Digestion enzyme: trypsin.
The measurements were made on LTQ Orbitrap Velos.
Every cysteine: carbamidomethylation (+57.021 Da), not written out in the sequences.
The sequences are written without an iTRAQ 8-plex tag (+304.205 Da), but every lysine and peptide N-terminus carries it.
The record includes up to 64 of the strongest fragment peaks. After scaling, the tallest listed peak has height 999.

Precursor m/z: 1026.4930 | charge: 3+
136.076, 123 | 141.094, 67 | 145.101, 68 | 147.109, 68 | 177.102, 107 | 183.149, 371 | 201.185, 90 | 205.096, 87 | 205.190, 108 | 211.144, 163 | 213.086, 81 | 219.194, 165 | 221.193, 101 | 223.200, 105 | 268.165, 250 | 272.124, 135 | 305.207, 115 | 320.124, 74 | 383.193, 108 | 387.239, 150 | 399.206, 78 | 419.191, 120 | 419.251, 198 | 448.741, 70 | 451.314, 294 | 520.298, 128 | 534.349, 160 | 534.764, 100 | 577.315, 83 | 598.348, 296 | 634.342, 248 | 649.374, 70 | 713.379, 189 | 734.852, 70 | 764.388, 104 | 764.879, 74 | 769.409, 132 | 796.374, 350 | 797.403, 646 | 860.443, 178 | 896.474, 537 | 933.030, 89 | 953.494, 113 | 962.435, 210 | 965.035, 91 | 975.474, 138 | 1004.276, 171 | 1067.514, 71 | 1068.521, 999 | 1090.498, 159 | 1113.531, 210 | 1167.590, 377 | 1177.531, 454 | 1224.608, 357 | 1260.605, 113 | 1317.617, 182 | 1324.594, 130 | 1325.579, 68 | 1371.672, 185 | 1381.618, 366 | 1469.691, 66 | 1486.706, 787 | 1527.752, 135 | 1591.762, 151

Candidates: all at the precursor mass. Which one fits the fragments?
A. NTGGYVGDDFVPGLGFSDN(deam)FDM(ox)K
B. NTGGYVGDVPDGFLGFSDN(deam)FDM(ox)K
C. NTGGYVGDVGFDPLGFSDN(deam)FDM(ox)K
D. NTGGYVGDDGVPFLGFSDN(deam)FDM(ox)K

C

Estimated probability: 99%
Interpreted peaks:
b8: 1068.521
b12: 1486.706
b5: 797.403
b6: 896.474
y7: 1177.531
b9: 1167.590
int PL-CO: 183.149
y9: 1381.618
b10: 1224.608
y11(2+): 796.374
y2: 598.348
y1: 451.314
int PLG: 268.165
b4: 634.342
y7-CH4SO: 1113.531
b1: 419.251
y3: 713.379
b11: 1371.672
y9-CH4SO: 1317.617
y4: 860.443
int PL: 211.144
y2-CH4SO: 534.349
y6: 1090.498
y11: 1591.762
y5: 975.474
y11-CH4SO: 1527.752
int VGD: 272.124
a5: 769.409
y8: 1324.594
b2: 520.298
immonium Y: 136.076
int DVGF: 419.191
b7: 953.494
y8-CH4SO: 1260.605
int DPLG: 383.193
int GF-CO: 177.102
int GF: 205.096
b3: 577.315
int DP: 213.086
int GFD: 320.124
y3-CH4SO: 649.374
b12-NH3: 1469.691